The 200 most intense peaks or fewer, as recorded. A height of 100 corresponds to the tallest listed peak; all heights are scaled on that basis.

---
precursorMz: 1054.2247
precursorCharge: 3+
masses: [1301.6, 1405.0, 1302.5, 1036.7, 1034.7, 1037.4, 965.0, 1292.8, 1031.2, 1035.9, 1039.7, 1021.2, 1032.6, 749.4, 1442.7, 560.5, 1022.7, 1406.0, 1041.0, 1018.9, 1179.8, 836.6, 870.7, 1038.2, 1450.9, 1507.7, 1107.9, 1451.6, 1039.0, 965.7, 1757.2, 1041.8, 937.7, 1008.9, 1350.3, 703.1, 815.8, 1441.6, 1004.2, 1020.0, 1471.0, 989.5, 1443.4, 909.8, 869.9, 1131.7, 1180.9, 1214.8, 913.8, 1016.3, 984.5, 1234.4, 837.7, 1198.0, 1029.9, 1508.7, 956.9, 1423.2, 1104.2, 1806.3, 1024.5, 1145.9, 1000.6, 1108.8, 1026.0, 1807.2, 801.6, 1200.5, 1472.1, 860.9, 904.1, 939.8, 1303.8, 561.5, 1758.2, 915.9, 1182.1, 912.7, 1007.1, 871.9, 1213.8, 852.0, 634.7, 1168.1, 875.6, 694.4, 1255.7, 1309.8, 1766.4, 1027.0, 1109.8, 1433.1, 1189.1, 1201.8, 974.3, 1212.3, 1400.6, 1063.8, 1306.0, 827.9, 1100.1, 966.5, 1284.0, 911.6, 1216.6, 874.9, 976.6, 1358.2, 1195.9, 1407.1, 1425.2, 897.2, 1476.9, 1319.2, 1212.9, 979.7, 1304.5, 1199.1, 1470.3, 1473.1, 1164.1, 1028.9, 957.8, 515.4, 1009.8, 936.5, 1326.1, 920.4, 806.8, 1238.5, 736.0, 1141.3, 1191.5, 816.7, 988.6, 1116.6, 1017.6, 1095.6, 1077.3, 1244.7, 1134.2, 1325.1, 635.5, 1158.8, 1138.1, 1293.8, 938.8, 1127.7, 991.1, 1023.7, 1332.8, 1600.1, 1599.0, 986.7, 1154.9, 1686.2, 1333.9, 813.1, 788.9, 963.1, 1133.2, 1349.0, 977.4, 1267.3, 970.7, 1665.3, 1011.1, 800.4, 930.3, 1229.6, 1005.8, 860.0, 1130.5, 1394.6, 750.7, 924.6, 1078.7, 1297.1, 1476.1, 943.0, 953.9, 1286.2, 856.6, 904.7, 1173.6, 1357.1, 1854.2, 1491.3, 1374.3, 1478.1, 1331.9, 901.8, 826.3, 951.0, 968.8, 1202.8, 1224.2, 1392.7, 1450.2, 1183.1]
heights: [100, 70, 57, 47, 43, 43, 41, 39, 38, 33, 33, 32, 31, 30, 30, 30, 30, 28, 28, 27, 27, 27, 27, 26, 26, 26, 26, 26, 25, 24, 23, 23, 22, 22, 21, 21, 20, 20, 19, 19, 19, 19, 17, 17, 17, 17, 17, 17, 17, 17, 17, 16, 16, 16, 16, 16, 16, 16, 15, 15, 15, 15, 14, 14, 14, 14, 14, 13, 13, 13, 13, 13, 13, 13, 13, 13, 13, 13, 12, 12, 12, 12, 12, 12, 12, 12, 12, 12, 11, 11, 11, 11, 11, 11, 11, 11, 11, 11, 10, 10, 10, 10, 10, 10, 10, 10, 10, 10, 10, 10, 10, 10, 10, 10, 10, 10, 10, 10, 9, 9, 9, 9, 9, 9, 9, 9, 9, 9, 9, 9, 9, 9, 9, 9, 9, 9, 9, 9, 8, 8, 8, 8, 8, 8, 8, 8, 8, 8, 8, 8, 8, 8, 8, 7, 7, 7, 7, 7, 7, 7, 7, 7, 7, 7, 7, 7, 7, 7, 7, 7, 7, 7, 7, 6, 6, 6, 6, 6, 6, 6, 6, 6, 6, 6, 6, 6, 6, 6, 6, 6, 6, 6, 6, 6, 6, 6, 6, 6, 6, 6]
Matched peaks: y6 = 634.7 | y7 = 749.4 | y8 = 836.6 | y9 = 937.7 | y10 = 1008.9 | y11 = 1107.9 | y14 = 1405.0 | y15 = 1476.1 | y28²⁺ = 1301.6 | y29²⁺ = 1358.2 | y31²⁺ = 1450.2 | y32²⁺ = 1507.7 | b5 = 560.5 | b9 = 912.7 | b15 = 1471.0 | b17 = 1599.0 | b18 = 1686.2 | b19 = 1757.2 | b20 = 1854.2 | b23²⁺ = 1077.3 | b28²⁺ = 1292.8 | b30²⁺ = 1423.2 | b31²⁺ = 1451.6 | b31-H2O²⁺ = 1442.7 | b5 isotope = 561.5 | y8 isotope = 837.7 | y9 isotope = 938.8 | y10 isotope = 1009.8 | y11 isotope = 1108.8 | y14 isotope = 1406.0 | b15 isotope = 1472.1 | b17 isotope = 1600.1 | b19 isotope = 1758.2
Plausible peptides:
#1 FDAILPPGTGAIM[+15.9949]AVGASAPTVVATSDGLFGIK (prob. 0.90)
Elemental formula: C143H230N34O44S | Error: -0.1 ppm | Backbone bonds with an ion: 19 of 32 | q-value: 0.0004 | Order not fixed by the main ion series: A3-I4, P6-T9, G10-V15, G16-A17, T21-V22, L29-F30, I32-K33

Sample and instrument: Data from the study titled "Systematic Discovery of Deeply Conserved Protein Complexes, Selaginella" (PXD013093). Taxon: Selaginella moellendorffii. Recorded for this sample: run type: fraction series; material: green tissue; extract: native protein extract, size exclusion chromatography; fraction: SEC fraction 05. The protease used was trypsin. The data come from Orbitrap Fusion Lumos. Fragments were measured at unit resolution, so match them within 0.5 m/z.